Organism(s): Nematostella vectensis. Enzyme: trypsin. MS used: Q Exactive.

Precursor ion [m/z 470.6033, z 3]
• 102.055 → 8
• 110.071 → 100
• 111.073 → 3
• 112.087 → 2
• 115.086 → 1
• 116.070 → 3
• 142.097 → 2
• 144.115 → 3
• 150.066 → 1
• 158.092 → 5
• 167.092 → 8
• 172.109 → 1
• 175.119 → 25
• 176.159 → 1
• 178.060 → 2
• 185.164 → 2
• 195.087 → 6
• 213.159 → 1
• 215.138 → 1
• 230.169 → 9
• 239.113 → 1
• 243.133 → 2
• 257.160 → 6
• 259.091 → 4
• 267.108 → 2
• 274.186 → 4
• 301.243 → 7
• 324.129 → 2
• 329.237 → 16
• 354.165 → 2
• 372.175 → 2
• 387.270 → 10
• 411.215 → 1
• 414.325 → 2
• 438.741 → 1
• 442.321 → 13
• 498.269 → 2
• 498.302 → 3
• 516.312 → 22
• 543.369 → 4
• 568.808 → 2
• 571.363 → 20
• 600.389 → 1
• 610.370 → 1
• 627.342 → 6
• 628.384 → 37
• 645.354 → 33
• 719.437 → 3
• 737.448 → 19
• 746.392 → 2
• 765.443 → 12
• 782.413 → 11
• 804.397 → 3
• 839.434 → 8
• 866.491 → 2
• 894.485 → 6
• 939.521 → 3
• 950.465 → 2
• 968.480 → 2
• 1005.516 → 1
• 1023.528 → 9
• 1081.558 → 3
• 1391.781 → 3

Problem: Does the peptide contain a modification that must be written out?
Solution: Yes, the peptide bears a TMT 6/10/11-plex tag on the N-terminus.

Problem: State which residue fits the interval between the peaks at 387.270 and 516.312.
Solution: It works out to 129.042, which fits glutamate (E) (residue mass 129.043).

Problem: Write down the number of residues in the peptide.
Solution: It contains 10 residues.

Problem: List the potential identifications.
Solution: (tmt)-VLEGHEELVR (0.99)

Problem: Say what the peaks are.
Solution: {"102.06": "immonium E", "110.07": "immonium H", "111.07": "immonium H M+1", "112.09": "immonium R-NH3", "158.09": "y1-NH3", "167.09": "internal GH-CO", "175.12": "y1", "185.16": "internal LV-CO", "195.09": "internal GH", "213.16": "internal LV", "215.14": "internal LE-CO", "230.17": "cleaved tag", "239.11": "internal HE-CO", "243.13": "internal LE", "257.16": "y2-NH3", "259.09": "internal EE", "267.11": "internal HE", "274.19": "y2", "301.24": "a1", "324.13": "internal EGH", "329.24": "b1", "354.17": "internal EEL-H2O", "372.18": "internal EEL", "387.27": "y3", "411.22": "y7-H2O(2+)", "414.33": "a2", "438.74": "b6-H2O(2+)", "442.32": "b2", "498.30": "y4-H2O", "516.31": "y4", "543.37": "a3", "568.81": "b8(2+)", "571.36": "b3", "600.39": "a4", "610.37": "b4-H2O", "627.34": "y5-H2O", "628.38": "b4", "645.35": "y5", "737.45": "a5", "765.44": "b5", "782.41": "y6", "839.43": "y7", "866.49": "a6", "894.49": "b6", "950.47": "y8-H2O", "968.48": "y8", "1005.52": "b7-H2O", "1023.53": "b7", "1081.56": "y9"}

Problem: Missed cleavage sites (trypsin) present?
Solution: Missed sites: 0.

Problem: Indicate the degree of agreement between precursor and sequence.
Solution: By calculation the m/z is 470.6032, which means an error of +0.2 ppm.

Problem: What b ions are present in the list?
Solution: b1, b2, b3, b4, b5, b6, b7 and b8.

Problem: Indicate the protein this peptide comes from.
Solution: F-box domain-containing protein (NEMVEDRAFT_v1g228088, A7RIJ5), residues 362 to 371.